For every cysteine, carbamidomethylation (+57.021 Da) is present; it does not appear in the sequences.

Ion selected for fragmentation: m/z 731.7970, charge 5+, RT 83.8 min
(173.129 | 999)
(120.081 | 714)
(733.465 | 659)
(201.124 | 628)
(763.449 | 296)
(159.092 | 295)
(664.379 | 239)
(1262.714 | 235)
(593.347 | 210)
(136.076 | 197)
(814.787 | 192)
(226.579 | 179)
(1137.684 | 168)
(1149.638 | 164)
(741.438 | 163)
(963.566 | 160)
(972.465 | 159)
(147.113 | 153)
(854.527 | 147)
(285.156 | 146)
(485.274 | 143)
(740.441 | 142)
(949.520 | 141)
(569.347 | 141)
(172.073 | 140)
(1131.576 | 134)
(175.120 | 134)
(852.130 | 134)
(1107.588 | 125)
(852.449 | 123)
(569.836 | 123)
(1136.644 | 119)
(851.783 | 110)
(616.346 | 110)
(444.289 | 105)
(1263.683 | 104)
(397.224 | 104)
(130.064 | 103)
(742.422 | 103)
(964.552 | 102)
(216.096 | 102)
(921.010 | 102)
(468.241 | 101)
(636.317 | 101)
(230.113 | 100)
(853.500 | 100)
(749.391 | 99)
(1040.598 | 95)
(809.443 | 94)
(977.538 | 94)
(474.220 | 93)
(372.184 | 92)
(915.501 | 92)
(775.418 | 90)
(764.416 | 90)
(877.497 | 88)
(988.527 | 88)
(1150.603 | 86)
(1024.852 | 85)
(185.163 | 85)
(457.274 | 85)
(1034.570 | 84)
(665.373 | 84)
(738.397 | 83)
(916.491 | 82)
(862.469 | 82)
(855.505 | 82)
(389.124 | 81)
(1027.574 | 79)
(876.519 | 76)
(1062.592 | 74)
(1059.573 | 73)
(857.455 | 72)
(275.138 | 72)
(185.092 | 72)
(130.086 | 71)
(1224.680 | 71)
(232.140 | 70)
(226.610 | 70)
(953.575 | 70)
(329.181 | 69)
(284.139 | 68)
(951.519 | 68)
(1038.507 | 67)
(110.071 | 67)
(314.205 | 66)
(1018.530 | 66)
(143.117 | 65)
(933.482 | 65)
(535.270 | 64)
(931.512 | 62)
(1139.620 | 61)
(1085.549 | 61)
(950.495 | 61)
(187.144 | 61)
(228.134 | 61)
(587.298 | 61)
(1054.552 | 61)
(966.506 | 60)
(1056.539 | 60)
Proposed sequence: SIGNIVTGDDLQTQCVISHGALLSLLSLLTHNHK 90%
Chemical formula: C158H264N46O51S | Precursor error: +7.8 ppm | Explained intensity: 34% | Observed mass: 3653.949 Da
Marked peaks:
147.113 y1
535.270 y4
636.317 y5
749.391 y6
862.469 y7
949.520 y8
1062.592 y9
1262.714 y11
877.497 y16^2+
921.010 y17^2+
738.397 y20^3+
814.787 y22^3+
857.455 y23^3+
933.482 y25^3+
201.124 b2
372.184 b4
485.274 b5
742.422 b8
972.465 b10
1085.549 b11
130.086 y1-17
931.512 y8-18
468.241 b5-17
1131.576 b22-18^2+
173.129 a2
457.274 a5
285.156 IGN internal
314.205 IVT internal
110.071 imm. H

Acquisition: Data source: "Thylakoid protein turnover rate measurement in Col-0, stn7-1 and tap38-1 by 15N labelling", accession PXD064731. The sample material stems from Arabidopsis thaliana. Conditions of this sample: strain: Col-0; genotype: wild type; treatment: 15N metabolic labelling. The digesting enzyme was trypsin. The spectra come from Orbitrap Exploris 240, and fragmentation was by HCD.